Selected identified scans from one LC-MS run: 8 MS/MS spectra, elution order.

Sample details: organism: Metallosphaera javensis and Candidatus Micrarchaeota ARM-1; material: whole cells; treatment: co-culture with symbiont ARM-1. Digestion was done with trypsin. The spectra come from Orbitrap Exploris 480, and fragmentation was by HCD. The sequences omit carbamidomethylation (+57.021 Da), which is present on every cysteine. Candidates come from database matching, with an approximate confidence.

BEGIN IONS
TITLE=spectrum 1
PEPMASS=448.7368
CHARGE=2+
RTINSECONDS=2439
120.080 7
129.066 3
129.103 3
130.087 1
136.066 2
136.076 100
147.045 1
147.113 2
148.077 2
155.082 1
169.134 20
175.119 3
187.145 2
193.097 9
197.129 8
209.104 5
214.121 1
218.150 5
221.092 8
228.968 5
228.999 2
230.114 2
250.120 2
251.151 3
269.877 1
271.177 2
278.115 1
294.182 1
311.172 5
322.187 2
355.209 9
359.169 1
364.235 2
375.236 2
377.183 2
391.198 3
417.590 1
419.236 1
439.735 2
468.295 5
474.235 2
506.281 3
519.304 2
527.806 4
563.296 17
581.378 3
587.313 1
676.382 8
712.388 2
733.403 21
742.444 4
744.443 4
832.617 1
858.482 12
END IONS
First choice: YGLGMSLR
Probability correct: 0.99
Mass error: +0.5 ppm | Intensity explained: 55% | Order taken from the database: S6-L7
Peak identities: 136.076 (immonium Y), 175.119 (y1), 193.097 (a2), 221.092 (b2), 271.177 (y2-NH3), 375.236 (y3), 391.198 (b4), 439.735 (precursor-H2O^2), 506.281 (y4), 563.296 (y5), 676.382 (y6), 733.403 (y7)

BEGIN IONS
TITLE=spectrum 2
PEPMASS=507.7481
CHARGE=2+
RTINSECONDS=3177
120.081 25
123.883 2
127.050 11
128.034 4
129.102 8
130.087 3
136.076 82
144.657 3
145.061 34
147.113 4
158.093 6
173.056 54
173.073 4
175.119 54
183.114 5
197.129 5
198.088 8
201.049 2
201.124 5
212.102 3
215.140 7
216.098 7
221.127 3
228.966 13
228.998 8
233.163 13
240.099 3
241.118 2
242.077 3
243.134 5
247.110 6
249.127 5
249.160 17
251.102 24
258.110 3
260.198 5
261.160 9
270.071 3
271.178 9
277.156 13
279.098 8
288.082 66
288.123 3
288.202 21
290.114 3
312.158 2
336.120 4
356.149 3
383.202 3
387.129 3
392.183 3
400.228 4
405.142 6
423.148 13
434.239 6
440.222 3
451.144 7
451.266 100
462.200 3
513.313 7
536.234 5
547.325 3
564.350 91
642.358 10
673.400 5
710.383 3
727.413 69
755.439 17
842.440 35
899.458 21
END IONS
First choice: DGDYLYLR
Probability correct: 0.95
Mass error: -0.2 ppm | Intensity explained: 74% | Order taken from the database: none
Peak identities: 136.076 (immonium Y), 145.061 (a2), 158.093 (y1-NH3), 173.056 (b2), 175.119 (y1), 249.160 (internal YL-CO), 251.102 (internal DY-CO), 270.071 (b3-H2O), 271.178 (y2-NH3), 277.156 (internal YL), 279.098 (internal DY), 288.082 (b3), 288.202 (y2), 336.120 (internal GDY), 392.183 (internal DYL), 423.148 (a4), 434.239 (y3-NH3), 451.144 (b4), 451.266 (y3), 547.325 (y4-NH3), 564.350 (y4), 710.383 (y5-NH3), 727.413 (y5), 842.440 (y6), 899.458 (y7)

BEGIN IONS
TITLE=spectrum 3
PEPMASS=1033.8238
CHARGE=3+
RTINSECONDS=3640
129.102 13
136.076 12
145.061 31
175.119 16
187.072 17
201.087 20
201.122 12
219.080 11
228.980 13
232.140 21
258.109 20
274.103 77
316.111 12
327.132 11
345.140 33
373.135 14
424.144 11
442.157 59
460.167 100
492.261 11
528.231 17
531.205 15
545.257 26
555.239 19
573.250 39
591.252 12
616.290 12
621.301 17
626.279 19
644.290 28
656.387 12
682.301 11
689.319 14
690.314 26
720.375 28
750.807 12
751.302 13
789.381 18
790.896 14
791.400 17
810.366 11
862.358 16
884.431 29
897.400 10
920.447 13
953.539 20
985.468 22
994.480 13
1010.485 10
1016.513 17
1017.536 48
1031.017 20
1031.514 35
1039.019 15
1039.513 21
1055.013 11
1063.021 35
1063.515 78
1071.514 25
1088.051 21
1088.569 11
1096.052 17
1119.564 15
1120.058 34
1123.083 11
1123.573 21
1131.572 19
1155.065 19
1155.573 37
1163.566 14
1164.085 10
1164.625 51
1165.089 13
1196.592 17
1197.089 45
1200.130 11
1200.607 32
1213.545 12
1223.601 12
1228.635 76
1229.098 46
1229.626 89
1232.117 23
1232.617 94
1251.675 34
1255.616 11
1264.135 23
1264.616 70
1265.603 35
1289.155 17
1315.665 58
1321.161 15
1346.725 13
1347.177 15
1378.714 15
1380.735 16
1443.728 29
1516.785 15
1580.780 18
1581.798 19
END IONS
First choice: SGEADIAM[Oxidation]AIGVEQMHQSPNPTVVEM[Oxidation]IGR
Probability correct: 0.99
Mass error: +0.8 ppm | Intensity explained: 50% | Order taken from the database: S1-G2, G11-E13, Q14-M15, P21-V23, M26-I27
Peak identities: 145.061 (b2), 175.119 (y1), 232.140 (y2), 258.109 (internal GEA), 274.103 (b3), 316.111 (internal EAD), 327.132 (b4-H2O), 345.140 (b4), 373.135 (internal GEAD), 442.157 (b5-H2O), 460.167 (b5), 492.261 (y4), 545.257 (a6), 555.239 (b6-H2O), 573.250 (b6), 616.290 (a7), 621.301 (y5), 626.279 (b7-H2O), 644.290 (b7), 720.375 (y6), 790.896 (y14^2), 791.400 (y14^2 M+1), 862.358 (b9), 920.447 (y16^2), 953.539 (y9-CH4SO), 1017.536 (y9), 1031.017 (y19-CH4SO^2), 1031.514 (y19-CH4SO^2 M+1), 1063.021 (y19^2), 1063.515 (y19^2 M+1), 1119.564 (y20^2), 1120.058 (y20^2 M+1), 1131.572 (y10), 1155.065 (y21^2), 1155.573 (y21^2 M+1), 1228.635 (y11), 1251.675 (y12-CH4SO), 1315.665 (y12), 1443.728 (y13), 1516.785 (y14-CH4SO), 1580.780 (y14)

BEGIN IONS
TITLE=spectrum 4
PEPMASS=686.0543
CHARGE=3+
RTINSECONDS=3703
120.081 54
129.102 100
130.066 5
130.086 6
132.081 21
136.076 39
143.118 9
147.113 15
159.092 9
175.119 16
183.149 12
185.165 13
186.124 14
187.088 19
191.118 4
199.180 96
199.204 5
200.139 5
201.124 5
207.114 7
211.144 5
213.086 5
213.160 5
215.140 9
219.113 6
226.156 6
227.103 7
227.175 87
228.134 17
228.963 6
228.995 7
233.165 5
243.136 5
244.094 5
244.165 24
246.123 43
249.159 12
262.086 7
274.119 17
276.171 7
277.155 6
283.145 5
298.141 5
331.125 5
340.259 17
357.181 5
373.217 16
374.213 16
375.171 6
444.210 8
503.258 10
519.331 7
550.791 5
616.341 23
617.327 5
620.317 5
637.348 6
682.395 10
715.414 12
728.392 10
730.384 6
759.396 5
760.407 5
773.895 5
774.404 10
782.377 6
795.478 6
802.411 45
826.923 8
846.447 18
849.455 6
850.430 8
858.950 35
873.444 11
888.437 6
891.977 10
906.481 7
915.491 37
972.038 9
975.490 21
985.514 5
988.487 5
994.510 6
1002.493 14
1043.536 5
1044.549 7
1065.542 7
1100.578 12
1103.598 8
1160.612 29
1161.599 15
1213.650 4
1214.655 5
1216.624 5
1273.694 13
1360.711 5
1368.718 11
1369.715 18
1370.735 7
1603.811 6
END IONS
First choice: ILLLGSGELGKEMVIEAQR
Probability correct: 0.99
Mass error: +0.6 ppm | Intensity explained: 39% | Order taken from the database: G7-E8, A17-Q18
Peak identities: 175.119 (y1), 199.180 (a2), 227.175 (b2), 331.125 (internal GSGE), 340.259 (b3), 374.213 (y3), 503.258 (y4), 616.341 (y5), 637.348 (y11^2), 715.414 (y6), 730.384 (y13^2), 773.895 (y14^2), 802.411 (y15^2), 846.447 (y7), 850.430 (y16-NH3^2), 858.950 (y16^2), 906.481 (y17-H2O^2), 915.491 (y17^2), 972.038 (y18^2), 975.490 (y8), 1103.598 (y9), 1160.612 (y10), 1273.694 (y11), 1603.811 (y15)

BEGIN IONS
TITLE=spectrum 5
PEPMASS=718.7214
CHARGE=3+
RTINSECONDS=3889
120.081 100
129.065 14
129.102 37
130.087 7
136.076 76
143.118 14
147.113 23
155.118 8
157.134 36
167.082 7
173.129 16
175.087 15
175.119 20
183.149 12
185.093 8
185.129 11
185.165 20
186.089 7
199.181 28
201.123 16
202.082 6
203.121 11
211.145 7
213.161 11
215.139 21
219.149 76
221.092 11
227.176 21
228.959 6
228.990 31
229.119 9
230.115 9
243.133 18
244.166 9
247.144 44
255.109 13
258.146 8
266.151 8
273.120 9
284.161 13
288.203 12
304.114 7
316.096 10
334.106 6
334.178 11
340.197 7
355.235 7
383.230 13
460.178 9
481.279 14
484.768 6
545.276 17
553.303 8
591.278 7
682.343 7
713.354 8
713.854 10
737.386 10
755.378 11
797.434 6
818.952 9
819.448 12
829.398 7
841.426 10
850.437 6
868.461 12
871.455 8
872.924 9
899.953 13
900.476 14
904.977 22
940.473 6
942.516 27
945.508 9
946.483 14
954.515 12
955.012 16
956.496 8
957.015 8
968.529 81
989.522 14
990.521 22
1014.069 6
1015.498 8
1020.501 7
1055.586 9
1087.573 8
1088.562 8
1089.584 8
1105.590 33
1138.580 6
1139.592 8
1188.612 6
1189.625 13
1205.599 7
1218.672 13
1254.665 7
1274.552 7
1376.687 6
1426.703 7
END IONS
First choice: VFVGGTFDIIHPGHIEFLR
Probability correct: 0.90
Mass error: +0.1 ppm | Intensity explained: 33% | Order taken from the database: V1-F2, G4-T6, F7-I9, P12-F17
Peak identities: 120.081 (immonium F), 175.119 (y1), 219.149 (a2), 247.144 (b2), 288.203 (y2), 484.768 (y8^2), 553.303 (y9^2), 797.434 (y13^2), 904.977 (y16^2), 945.508 (y17-H2O^2), 954.515 (y17^2), 955.012 (y17^2 M+1), 968.529 (y8), 990.521 (b18^2), 1087.573 (y9-H2O), 1088.562 (y9-NH3), 1105.590 (y9), 1218.672 (y10)

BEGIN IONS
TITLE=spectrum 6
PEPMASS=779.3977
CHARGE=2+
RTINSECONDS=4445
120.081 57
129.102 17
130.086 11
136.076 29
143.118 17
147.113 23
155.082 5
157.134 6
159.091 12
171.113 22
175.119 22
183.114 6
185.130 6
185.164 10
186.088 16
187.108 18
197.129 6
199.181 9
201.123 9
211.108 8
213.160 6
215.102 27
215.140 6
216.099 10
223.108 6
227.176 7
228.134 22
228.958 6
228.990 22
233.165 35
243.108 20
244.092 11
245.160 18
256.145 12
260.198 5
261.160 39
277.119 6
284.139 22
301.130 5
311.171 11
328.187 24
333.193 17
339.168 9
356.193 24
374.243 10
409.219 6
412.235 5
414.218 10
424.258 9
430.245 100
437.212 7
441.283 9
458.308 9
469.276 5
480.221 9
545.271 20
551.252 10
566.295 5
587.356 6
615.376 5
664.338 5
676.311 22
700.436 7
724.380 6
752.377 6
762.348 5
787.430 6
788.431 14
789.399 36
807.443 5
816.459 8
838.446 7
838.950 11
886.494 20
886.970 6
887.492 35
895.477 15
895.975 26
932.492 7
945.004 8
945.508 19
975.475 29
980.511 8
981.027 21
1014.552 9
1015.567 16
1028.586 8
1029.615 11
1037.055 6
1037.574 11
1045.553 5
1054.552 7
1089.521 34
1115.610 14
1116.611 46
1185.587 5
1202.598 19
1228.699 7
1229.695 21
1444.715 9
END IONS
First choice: LGGQLNWIMDPWK
Probability correct: 0.99
Mass error: -0.1 ppm | Intensity explained: 34% | Order taken from the database: none
Peak identities: 129.102 (y1-H2O), 130.086 (y1-NH3), 143.118 (a2), 147.113 (y1), 159.091 (immonium W), 171.113 (b2), 228.134 (b3), 243.108 (internal GGQ), 333.193 (y2), 339.168 (b4-NH3), 356.193 (b4), 412.235 (y3-H2O), 430.245 (y3), 441.283 (a5), 469.276 (b5), 545.271 (y4), 566.295 (b6-NH3), 676.311 (y5), 752.377 (b7-NH3), 789.399 (y6), 975.475 (y7), 1089.521 (y8), 1185.587 (y9-NH3), 1202.598 (y9), 1444.715 (y12)

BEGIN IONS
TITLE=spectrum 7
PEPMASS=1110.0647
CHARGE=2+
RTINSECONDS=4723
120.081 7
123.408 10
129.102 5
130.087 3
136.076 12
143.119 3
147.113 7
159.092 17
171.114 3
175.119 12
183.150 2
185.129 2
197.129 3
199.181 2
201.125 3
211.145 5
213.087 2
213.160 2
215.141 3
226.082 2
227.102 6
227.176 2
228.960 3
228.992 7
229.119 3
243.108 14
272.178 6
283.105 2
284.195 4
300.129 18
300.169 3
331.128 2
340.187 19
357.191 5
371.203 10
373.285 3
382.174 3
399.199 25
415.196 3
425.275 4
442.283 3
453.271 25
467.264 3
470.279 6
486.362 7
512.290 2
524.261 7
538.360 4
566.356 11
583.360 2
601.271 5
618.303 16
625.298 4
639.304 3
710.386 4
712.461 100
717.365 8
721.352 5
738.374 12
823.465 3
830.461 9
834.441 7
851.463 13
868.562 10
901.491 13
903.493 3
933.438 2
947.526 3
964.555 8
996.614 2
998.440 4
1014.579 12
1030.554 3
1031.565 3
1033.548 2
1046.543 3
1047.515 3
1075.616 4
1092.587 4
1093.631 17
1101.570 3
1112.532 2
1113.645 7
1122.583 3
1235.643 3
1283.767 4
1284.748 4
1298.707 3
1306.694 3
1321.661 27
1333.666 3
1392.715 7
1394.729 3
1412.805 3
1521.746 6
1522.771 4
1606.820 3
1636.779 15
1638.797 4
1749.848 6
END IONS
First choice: IGIWIDEAPLIMEVDYWR
Probability correct: 0.99
Mass error: +0.7 ppm | Intensity explained: 19% | Order taken from the database: I1-G2, P9-I11, M12-D15, Y16-W17
Peak identities: 136.076 (immonium Y), 143.119 (a2), 159.092 (immonium W), 171.114 (b2), 175.119 (y1), 284.195 (b3), 442.283 (a4), 470.279 (b4), 524.261 (y3), 583.360 (b5), 998.440 (y7), 1321.661 (y10), 1392.715 (y11), 1521.746 (y12), 1636.779 (y13), 1749.848 (y14)

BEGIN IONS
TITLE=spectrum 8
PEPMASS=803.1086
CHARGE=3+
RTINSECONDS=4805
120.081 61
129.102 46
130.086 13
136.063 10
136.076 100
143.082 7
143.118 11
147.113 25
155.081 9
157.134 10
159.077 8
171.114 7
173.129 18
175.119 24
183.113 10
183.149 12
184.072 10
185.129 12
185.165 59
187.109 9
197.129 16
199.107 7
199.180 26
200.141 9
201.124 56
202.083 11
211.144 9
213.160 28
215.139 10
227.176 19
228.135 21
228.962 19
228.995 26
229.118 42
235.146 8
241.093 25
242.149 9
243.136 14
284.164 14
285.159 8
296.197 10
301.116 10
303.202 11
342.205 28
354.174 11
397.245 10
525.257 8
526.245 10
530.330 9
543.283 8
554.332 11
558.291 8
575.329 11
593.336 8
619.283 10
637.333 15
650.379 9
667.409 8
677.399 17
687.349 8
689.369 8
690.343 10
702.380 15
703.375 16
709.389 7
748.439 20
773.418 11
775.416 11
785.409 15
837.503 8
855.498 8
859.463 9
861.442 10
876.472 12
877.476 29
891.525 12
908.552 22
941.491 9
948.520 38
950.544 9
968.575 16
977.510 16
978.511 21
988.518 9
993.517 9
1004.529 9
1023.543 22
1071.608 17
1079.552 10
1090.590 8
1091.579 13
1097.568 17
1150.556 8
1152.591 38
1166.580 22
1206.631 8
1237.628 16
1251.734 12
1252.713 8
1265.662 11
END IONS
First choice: LVNNLLIGAYVASMAEAFNLGVK
Probability correct: 0.99
Mass error: +2.4 ppm | Intensity explained: 37% | Order taken from the database: L1-V2, N3-L5, I7-G8, N19-L20, G21-V22
Peak identities: 120.081 (immonium F), 129.102 (y1-H2O), 130.086 (y1-NH3), 136.076 (immonium Y), 147.113 (y1), 185.165 (a2), 213.160 (b2), 242.149 (internal IGA), 303.202 (y3), 530.330 (y5), 554.332 (b5), 650.379 (b6-NH3), 667.409 (b6), 677.399 (y6), 748.439 (y7), 837.503 (b8), 859.463 (y8-H2O), 877.476 (y8), 891.525 (b9-NH3), 908.552 (b9), 948.520 (y9), 1071.608 (b10), 1079.552 (y10), 1166.580 (y11), 1237.628 (y12)